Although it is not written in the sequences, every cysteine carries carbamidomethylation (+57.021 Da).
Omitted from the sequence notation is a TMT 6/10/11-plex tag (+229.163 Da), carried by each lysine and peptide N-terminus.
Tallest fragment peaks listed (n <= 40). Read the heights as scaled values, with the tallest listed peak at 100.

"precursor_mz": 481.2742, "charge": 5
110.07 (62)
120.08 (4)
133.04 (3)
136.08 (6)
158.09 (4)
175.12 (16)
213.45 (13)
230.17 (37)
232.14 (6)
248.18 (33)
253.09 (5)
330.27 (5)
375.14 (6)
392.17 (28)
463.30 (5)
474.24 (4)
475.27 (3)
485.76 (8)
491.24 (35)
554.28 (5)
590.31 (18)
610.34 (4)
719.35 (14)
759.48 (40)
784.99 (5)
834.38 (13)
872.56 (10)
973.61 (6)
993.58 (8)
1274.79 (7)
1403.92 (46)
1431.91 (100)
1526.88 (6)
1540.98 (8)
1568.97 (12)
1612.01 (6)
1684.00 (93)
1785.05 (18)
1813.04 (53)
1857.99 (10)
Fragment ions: y1 +R 175.12, y2 +G 232.14, y3 +C 392.17, y4 +V 491.24, y5 +V 590.31, y6 +E 719.35, y7 +D 834.38, b3 +GKD 759.48, b4 +I 872.56, b5 +T 973.61, b7 +TK 1431.91, b8 +H 1568.97, b8++ 784.99, b9 +D 1684.00, b10 +E 1813.04, y1-NH3 158.09, y3-NH3 375.14, a7 1403.92, a8 1540.98, a10 1785.05, int HD 253.09, immonium H 110.07, immonium C(cam) 133.04, whole tag 230.17
Peptide call: GKDITTKHDEVVCGR
Estimated confidence: 0.99
Modifications: only the fixed ones
Elemental formula: C94[13C]12H179N26[15N]3O31S
Calculated mass: 2401.3356 Da
Precursor error: -0.4 ppm
Backbone bonds with an ion: 11 of 14
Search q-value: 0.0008
Source protein: Serine/threonine-protein kinase RIO3 (RIOK3, O14730)
Taxon: Homo sapiens
Neutral mass: 2401.335 Da
Order not fixed by the main ion series: G1-D3, T6-K7

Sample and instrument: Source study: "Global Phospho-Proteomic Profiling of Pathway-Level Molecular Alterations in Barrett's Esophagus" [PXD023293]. Organism(s): Homo sapiens. Biopsies lysed in 8 M urea, homogenized, reduced/alkylated, trypsin digested, TMT-11plex labelled and pooled; offline reverse-phase fractionation (discovery cohort); TiO2 phosphopeptide enrichment; Easy nLC 1200 nanoflow LC on Q Exactive HF-X, HCD; MaxQuant search. The sample: material: esophageal biopsy; multiplexed: Barrett's esophagus, paired adjacent normal and non-Barrett's control biopsies. The sample was digested using trypsin. Data acquired on Q Exactive HF-X. The software merged each recognised isotope cluster into one peak at charge 1.